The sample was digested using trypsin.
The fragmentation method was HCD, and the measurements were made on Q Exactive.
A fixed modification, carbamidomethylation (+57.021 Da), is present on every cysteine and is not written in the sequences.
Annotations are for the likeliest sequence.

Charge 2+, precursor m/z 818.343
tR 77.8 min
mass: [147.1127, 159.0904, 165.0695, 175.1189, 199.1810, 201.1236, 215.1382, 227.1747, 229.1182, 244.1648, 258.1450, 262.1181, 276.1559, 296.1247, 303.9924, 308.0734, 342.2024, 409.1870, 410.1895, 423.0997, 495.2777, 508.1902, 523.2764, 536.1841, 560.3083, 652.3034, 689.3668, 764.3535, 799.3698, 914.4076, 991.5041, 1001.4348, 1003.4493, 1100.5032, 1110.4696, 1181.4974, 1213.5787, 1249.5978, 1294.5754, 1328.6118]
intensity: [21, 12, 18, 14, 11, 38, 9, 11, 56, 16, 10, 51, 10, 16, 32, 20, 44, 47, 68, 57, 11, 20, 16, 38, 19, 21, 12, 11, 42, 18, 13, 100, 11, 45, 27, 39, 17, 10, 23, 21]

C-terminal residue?
Arginine (R).

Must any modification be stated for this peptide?
Yes: oxidation on M1.

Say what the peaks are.
ion	m/z
y1	175.1189
int FGG	262.1181
b2	308.0734
int FGGF	409.1870
b3	423.0997
a4	508.1902
b4	536.1841
y6	652.3034
y7	799.3698
y8	914.4076
y9	1001.4348
y10	1100.5032
b11-CH4SO	1181.4974
y11	1213.5787
y12	1328.6118

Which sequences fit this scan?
{"M(+15.99)CDLVSDFGGFSER": "high"}